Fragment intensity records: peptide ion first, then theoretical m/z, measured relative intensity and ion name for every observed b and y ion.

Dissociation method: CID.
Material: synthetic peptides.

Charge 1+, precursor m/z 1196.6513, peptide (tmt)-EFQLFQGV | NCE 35
(359.213,4) [b1]
(506.281,11) [b2]
(634.340,44) [b3]
(747.424,57) [b4]
(838.446,2) [y7]
(894.492,73) [b5]
(1022.551,100) [b6]
(1079.572,36) [b7]

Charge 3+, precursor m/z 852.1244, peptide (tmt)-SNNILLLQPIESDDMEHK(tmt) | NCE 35
(257.171,4) [y2²⁺]
(317.202,1) [b1]
(376.276,33) [y1]
(387.212,9) [y4²⁺]
(431.245,4) [b2]
(444.726,10) [y5²⁺]
(502.239,7) [y6²⁺]
(513.335,31) [y2]
(545.288,37) [b3]
(610.277,14) [y8²⁺]
(642.377,19) [y3]
(658.372,54) [b4]
(666.819,4) [y9²⁺]
(715.345,70) [y10²⁺]
(771.456,100) [b5]
(773.418,27) [y4]
(779.374,9) [y11²⁺]
(835.917,14) [y12²⁺]
(884.540,96) [b6]
(888.445,17) [y5]
(892.458,7) [y13²⁺]
(949.001,11) [y14²⁺]
(997.624,57) [b7]
(1003.472,16) [y6]
(1005.543,7) [y15²⁺]
(1062.564,4) [y16²⁺]
(1090.504,54) [y7]
(1119.586,3) [y17²⁺]
(1125.683,89) [b8]
(1219.546,23) [y8]
(1332.630,7) [y9]
(1335.820,4) [b10]
(1429.683,66) [y10]
(1464.862,4) [b11]
(1557.742,1) [y11]
(1666.921,3) [b13]
(1670.826,1) [y12]
(1781.948,3) [b14]

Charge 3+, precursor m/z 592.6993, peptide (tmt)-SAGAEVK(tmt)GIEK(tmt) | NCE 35
(188.642,2) [y1²⁺]
(317.202,12) [b1]
(376.276,39) [y1]
(388.239,12) [b2]
(445.261,8) [b3]
(505.318,27) [y2]
(516.298,38) [b4]
(551.337,66) [b7²⁺]
(566.379,100) [y6²⁺]
(579.848,26) [b8²⁺]
(618.402,12) [y3]
(630.900,14) [y7²⁺]
(636.390,34) [b9²⁺]
(645.341,43) [b5]
(666.419,13) [y8²⁺]
(675.424,49) [y4]
(694.929,50) [y9²⁺]
(700.911,50) [b10²⁺]
(730.448,33) [y10²⁺]
(744.409,16) [b6]
(1032.682,5) [y5]
(1101.667,1) [b7]
(1131.750,1) [y6]
(1260.793,1) [y7]
(1271.772,1) [b9]

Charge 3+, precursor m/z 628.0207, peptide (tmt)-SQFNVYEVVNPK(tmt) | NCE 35
(237.168,3) [y2²⁺]
(294.189,5) [y3²⁺]
(343.724,7) [y4²⁺]
(376.276,18) [y1]
(393.258,3) [y5²⁺]
(445.261,3) [b2]
(457.779,3) [y6²⁺]
(473.328,100) [y2]
(539.311,5) [y7²⁺]
(587.371,61) [y3]
(588.845,26) [y8²⁺]
(592.329,10) [b3]
(645.866,3) [y9²⁺]
(686.440,15) [y4]
(706.372,7) [b4]
(785.508,8) [y5]
(805.441,25) [b5]
(914.551,3) [y6]
(968.504,5) [b6]
(1097.547,23) [b7]
(1196.615,7) [b8]

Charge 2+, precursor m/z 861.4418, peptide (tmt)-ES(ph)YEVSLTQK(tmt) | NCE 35
(359.213,26) [b1]
(376.276,44) [y1]
(504.334,15) [y2]
(526.211,15) [b2]
(598.840,6) [y8²⁺]
(605.382,41) [y3]
(682.339,3) [y9²⁺]
(689.274,15) [b3]
(718.466,29) [y4]
(805.498,100) [y5]
(818.317,50) [b4]
(904.567,62) [y6]
(917.385,47) [b5]
(1004.418,15) [b6]
(1033.609,35) [y7]
(1117.502,3) [b7]
(1196.672,82) [y8]
(1346.608,9) [b9]
(1363.671,12) [y9]

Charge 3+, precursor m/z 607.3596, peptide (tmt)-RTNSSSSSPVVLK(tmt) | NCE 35
(188.642,3) [y1²⁺]
(301.185,3) [b3²⁺]
(344.252,2) [y4²⁺]
(344.701,5) [b4²⁺]
(376.276,56) [y1]
(386.271,3) [b1]
(388.217,2) [b5²⁺]
(392.778,16) [y5²⁺]
(431.733,5) [b6²⁺]
(475.249,15) [b7²⁺]
(487.319,7) [b2]
(489.360,72) [y2]
(518.765,54) [b8²⁺]
(523.326,5) [y8²⁺]
(566.842,10) [y9²⁺]
(567.291,31) [b9²⁺]
(588.428,100) [y3]
(616.825,48) [b10²⁺]
(666.359,80) [b11²⁺]
(667.380,10) [y11²⁺]
(687.497,18) [y4]
(688.394,8) [b4]
(717.904,3) [y12²⁺]
(722.901,34) [b12²⁺]
(775.426,5) [b5]
(784.549,34) [y5]
(862.458,3) [b6]
(871.581,8) [y6]
(949.490,7) [b7]
(1036.522,16) [b8]

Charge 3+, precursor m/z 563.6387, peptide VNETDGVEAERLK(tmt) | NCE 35
(214.119,15) [b2]
(323.234,5) [y3²⁺]
(343.161,12) [b3]
(376.276,15) [y1]
(387.755,7) [y4²⁺]
(423.274,16) [y5²⁺]
(444.209,7) [b4]
(487.795,48) [y6²⁺]
(489.360,7) [y2]
(537.329,48) [y7²⁺]
(565.840,3) [y8²⁺]
(600.778,11) [b11²⁺]
(616.257,3) [b6]
(623.354,77) [y9²⁺]
(645.461,3) [y3]
(657.320,5) [b12²⁺]
(673.878,100) [y10²⁺]
(715.326,3) [b7]
(738.399,84) [y11²⁺]
(774.503,1) [y4]
(795.420,26) [y12²⁺]
(845.541,2) [y5]
(915.405,2) [b9]
(974.583,2) [y6]

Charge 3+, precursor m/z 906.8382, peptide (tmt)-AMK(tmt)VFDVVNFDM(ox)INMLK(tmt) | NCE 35
(376.276,23) [y1]
(395.257,3) [b3²⁺]
(444.791,5) [b4²⁺]
(489.360,21) [y2]
(518.325,5) [b5²⁺]
(575.838,90) [b6²⁺]
(620.400,18) [y3]
(625.373,44) [b7²⁺]
(674.907,33) [b8²⁺]
(731.928,64) [b9²⁺]
(734.443,51) [y4]
(735.388,15) [y10²⁺]
(789.506,3) [b3]
(805.462,21) [b10²⁺]
(842.436,8) [y12²⁺]
(847.527,21) [y5]
(862.976,100) [b11²⁺]
(888.574,13) [b4]
(936.494,36) [b12²⁺]
(993.036,26) [b13²⁺]
(994.563,18) [y6]
(1035.643,5) [b5]
(1050.057,26) [b14²⁺]
(1109.590,13) [y7]
(1115.577,21) [b15²⁺]
(1150.669,10) [b6]
(1172.119,15) [b16²⁺]
(1249.738,15) [b7]
(1256.658,8) [y8]
(1348.806,13) [b8]
(1370.701,10) [y9]
(1462.849,5) [b9]
(1469.769,3) [y10]
(1568.838,8) [y11]

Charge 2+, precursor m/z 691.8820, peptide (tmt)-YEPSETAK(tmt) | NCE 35
(376.276,26) [y1]
(393.234,22) [b1]
(447.313,10) [y2]
(522.276,83) [b2]
(548.361,16) [y3]
(619.329,10) [b3]
(677.403,10) [y4]
(706.361,4) [b4]
(764.435,6) [y5]
(835.404,12) [b5]
(861.488,100) [y6]
(936.451,9) [b6]
(990.531,19) [y7]
(1007.488,8) [b7]

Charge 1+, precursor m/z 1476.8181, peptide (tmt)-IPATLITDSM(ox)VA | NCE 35
(511.344,3) [b3]
(612.392,9) [b4]
(639.265,2) [y6]
(725.476,23) [b5]
(752.349,1) [y7]
(838.560,44) [b6]
(939.608,19) [b7]
(1054.635,100) [b8]
(1134.571,36) [y11]
(1141.667,30) [b9]
(1288.702,38) [b10]
(1387.770,81) [b11]

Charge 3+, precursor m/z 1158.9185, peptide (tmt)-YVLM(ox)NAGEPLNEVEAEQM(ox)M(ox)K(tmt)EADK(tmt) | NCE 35
(376.276,50) [y1]
(492.302,17) [b2]
(605.386,17) [b3]
(835.928,17) [y10²⁺]
(937.501,17) [b6]
(1123.566,100) [b8]
(1128.069,83) [y15²⁺]
(1176.595,33) [y16²⁺]
(1269.627,33) [y18²⁺]
(1492.227,17) [y22²⁺]
(1550.240,100) [b23²⁺]

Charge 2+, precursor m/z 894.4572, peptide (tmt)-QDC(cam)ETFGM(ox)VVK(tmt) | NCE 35
(376.276,2) [y1]
(473.256,3) [b2]
(762.329,1) [b4]
(863.377,100) [b5]
(1010.445,1) [b6]
(1315.659,2) [y9]
(1412.639,2) [b10]

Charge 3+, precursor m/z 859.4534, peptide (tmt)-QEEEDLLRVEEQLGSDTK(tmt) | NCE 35
(358.229,8) [b1]
(376.276,9) [y1]
(477.323,54) [y2]
(487.271,11) [b2]
(489.277,1) [y7²⁺]
(592.350,5) [y3]
(616.314,11) [b3]
(618.319,2) [y9²⁺]
(621.830,7) [b8²⁺]
(667.854,1) [y10²⁺]
(671.364,4) [b9²⁺]
(679.382,5) [y4]
(735.885,15) [b10²⁺]
(736.404,39) [y5]
(745.357,18) [b4]
(800.407,32) [b11²⁺]
(802.446,7) [y12²⁺]
(849.488,8) [y6]
(860.383,4) [b5]
(864.436,11) [b12²⁺]
(916.502,12) [y14²⁺]
(920.978,13) [b13²⁺]
(949.489,10) [b14²⁺]
(973.468,12) [b6]
(977.547,8) [y7]
(981.023,11) [y15²⁺]
(993.005,3) [b15²⁺]
(1045.544,14) [y16²⁺]
(1050.518,100) [b16²⁺]
(1086.552,8) [b7]
(1101.042,11) [b17²⁺]
(1106.589,11) [y8]
(1110.066,20) [y17²⁺]
(1235.632,4) [y9]
(1242.653,3) [b8]
(1334.700,5) [y10]
(1341.721,1) [b9]
(1470.764,1) [b10]
(1599.806,1) [b11]